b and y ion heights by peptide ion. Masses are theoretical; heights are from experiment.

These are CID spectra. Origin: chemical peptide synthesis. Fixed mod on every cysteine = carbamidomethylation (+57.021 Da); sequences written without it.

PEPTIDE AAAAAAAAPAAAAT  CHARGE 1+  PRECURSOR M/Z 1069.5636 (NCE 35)
356.1928:3 [b5]
427.2299:7 [b6]
498.2671:17 [b7]
501.2667:33 [y6]
569.3042:37 [b8]
572.3038:11 [y7]
643.3409:3 [y8]
666.3569:18 [b9]
714.3781:2 [y9]
737.3940:38 [b10]
785.4152:1 [y10]
808.4312:73 [b11]
856.4523:1 [y11]
879.4683:100 [b12]
927.4894:1 [y12]
950.5054:90 [b13]

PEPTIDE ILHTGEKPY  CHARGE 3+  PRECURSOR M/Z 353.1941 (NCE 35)
182.0812:1 [y1]
279.1339:2 [y2]
347.6740:100 [y6^2]
364.2343:3 [b3]
407.2289:5 [y3]
416.2034:13 [y7^2]
438.7505:1 [b8^2]
472.7455:80 [y8^2]
536.2715:2 [y4]
593.2930:3 [y5]
694.3406:4 [y6]

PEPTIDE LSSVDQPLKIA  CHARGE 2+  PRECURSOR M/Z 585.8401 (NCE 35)
201.1234:4 [b2]
203.1390:14 [y2]
331.2340:18 [y3]
387.2238:3 [b4]
392.7318:2 [y7^2]
442.2660:2 [y8^2]
444.3181:3 [y4]
484.7742:21 [b9^2]
485.7820:19 [y9^2]
502.2508:14 [b5]
529.2980:9 [y10^2]
541.3708:100 [y5]
630.3093:19 [b6]
669.4294:14 [y6]
727.3621:9 [b7]
784.4564:19 [y7]
840.4462:35 [b8]
883.5247:6 [y8]
968.5411:85 [b9]
970.5568:25 [y9]
1057.5887:4 [y10]
1081.6252:2 [b10]

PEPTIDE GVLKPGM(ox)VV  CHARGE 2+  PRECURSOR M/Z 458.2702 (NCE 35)
157.0972:13 [b2]
217.1547:20 [y2]
270.1812:34 [b3]
276.6788:6 [b6^2]
350.1965:11 [b7^2]
364.1901:1 [y3]
380.2253:67 [y7^2]
398.2762:30 [b4]
399.7307:100 [b8^2]
421.2115:2 [y4]
429.7595:4 [y8^2]
518.2643:82 [y5]
646.3593:69 [y6]
699.3858:44 [b7]
759.4433:71 [y7]
798.4542:46 [b8]

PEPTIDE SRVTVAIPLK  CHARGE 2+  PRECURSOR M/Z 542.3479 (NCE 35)
244.1404:1 [b2]
260.1969:4 [y2]
357.2496:55 [y3]
364.2267:1 [b7^2]
412.7531:6 [b8^2]
470.3337:3 [y4]
498.8318:2 [y9^2]
614.3621:13 [b6]
640.4392:1 [y6]
727.4461:100 [b7]
741.4869:2 [y7]
840.5553:3 [y8]
937.5829:17 [b9]

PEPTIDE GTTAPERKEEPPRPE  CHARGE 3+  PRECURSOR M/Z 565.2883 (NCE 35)
245.1132:1 [y2]
298.1635:9 [y5^2]
331.1612:2 [b4]
485.7513:4 [b9^2]
498.2671:4 [y4]
550.2725:8 [b10^2]
595.3198:29 [y5]
633.8255:2 [y10^2]
682.3519:100 [y11^2]
717.8704:27 [y12^2]
724.3624:4 [y6]
725.3759:3 [b13^2]
768.3943:55 [y13^2]
841.4526:3 [b8]
853.4050:2 [y7]
1099.5378:1 [b10]

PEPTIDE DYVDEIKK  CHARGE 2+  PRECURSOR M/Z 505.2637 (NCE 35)
147.1128:4 [y1]
275.2078:5 [y2]
279.0975:48 [b2]
366.2185:10 [y6^2]
378.1660:8 [b3]
388.2918:9 [y3]
432.2109:3 [b7^2]
447.7502:70 [y7^2]
493.1929:9 [b4]
517.3344:13 [y4]
622.2355:8 [b5]
632.3614:57 [y5]
731.4298:100 [y6]
735.3196:8 [b6]
863.4146:4 [b7]

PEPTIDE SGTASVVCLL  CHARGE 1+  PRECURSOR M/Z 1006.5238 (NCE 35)
405.2166:2 [y3]
503.2460:6 [b6]
504.2850:10 [y4]
602.3144:25 [b7]
603.3535:5 [y5]
690.3855:9 [y6]
761.4226:6 [y7]
762.3451:20 [b8]
862.4703:5 [y8]
875.4291:100 [b9]
919.4918:2 [y9]